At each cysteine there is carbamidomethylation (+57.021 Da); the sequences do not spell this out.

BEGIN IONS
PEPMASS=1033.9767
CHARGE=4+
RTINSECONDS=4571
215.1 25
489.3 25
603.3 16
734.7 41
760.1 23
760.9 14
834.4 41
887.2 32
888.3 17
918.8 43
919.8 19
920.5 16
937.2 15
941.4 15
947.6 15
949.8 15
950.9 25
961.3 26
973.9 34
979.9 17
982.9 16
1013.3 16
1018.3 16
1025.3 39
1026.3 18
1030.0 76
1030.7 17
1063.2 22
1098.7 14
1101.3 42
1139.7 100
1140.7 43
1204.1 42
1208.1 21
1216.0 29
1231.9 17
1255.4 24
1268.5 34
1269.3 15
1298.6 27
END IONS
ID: EIEAANTHVCGAMTLEGAPFLKPEHYAVFDCANPCGR
Certainty: good
Mods: only the fixed ones | Theoretical neutral mass: 4131.8700 Da | Precursor mass error: +1.9 ppm | Matched intensity: 25% | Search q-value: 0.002 | Observed mass: 4131.878 Da
Explained peaks: 215.1 a2 or y2-17, 489.3 y4, 603.3 y5, 760.1 y19(3+), 834.4 y7, 1013.3 b28(3+), 1139.7 y19(2+), 1268.5 y22(2+)

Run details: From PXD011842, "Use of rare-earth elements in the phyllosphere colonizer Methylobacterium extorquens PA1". Sample species: Methylorubrum extorquens PA1. Conditions of this sample: strain: PA1; material: bacterial cells. Proteins were subjected to digestion with trypsin. Note that the data were acquired on Orbitrap Fusion with HCD fragmentation. Fragment m/z values are accurate only to about 0.5.